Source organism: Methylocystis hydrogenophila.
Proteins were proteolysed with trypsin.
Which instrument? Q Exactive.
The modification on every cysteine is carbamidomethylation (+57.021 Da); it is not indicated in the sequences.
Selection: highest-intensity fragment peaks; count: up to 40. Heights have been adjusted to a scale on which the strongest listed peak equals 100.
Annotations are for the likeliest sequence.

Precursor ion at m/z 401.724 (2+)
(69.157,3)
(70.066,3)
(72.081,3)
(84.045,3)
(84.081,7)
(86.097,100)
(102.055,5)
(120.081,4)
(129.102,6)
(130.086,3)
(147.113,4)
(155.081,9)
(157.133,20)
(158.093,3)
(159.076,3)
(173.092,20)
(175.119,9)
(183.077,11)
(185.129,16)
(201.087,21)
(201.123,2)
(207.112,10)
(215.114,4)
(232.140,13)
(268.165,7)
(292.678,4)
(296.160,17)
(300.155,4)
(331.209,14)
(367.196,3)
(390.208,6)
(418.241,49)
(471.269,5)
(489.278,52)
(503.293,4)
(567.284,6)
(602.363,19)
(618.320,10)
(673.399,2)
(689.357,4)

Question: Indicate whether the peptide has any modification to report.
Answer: Nope.

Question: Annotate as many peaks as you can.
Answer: 72.08 imm. V, 84.05 imm. E-H2O, 86.10 imm. L/I, 102.06 a1, 157.13 internal AL-CO, 158.09 y1-NH3, 159.08 internal AS, 173.09 a2, 175.12 y1, 183.08 b2-H2O, 185.13 internal AL, 201.09 b2, 215.11 y2-NH3, 232.14 y2, 292.68 y6-H2O 2+, 296.16 b3-H2O, 331.21 y3, 367.20 b4-H2O, 418.24 y4, 471.27 y5-H2O, 489.28 y5, 602.36 y6, 673.40 y7

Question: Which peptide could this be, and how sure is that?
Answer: EALASVGR
Est. probability: 99%

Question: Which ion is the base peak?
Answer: Ion: imm. L/I. m/z: 86.097. Corresponds to the immonium ion of leucine or isoleucine.

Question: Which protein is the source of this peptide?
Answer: TetR family transcriptional regulator (F7D13_00850, A0ABX6EDA6, Methylocystis rosea), residues 97 to 104; the same sequence is also encoded elsewhere (other genes: 1).

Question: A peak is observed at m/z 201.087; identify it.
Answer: The peak at m/z 201.087 is b2: the first 2 residues (EA), charge 1+.